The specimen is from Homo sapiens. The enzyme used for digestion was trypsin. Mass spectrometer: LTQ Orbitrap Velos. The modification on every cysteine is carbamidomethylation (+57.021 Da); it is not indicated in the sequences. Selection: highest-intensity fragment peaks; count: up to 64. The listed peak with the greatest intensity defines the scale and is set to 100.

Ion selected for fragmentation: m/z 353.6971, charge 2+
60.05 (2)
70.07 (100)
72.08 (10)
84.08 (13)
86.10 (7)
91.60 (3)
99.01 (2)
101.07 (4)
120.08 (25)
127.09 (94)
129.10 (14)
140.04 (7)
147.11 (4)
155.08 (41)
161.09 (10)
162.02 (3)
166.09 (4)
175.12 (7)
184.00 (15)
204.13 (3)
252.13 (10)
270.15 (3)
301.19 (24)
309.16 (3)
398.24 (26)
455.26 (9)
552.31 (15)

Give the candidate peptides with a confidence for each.
GPPGPPGK, secure

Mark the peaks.
P immonium at 70.07, K-NH3 immonium at 84.08, a2 at 127.09, y1-H2O at 129.10, y1 at 147.11, b2 at 155.08, y2 at 204.13, b3 at 252.13, y3 at 301.19, b4 at 309.16, y4 at 398.24, y5 at 455.26, y6 at 552.31

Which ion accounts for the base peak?
It is P immonium at m/z 70.07: the immonium ion of proline.

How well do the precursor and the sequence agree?
The computed m/z is 353.6978; the error is therefore -1.9 ppm.

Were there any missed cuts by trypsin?
It has none.

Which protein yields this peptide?
Collagen alpha-1(XXII) chain (COL22A1, Q8NFW1), residues 1500 to 1507; the same sequence is also encoded elsewhere (other genes: 9).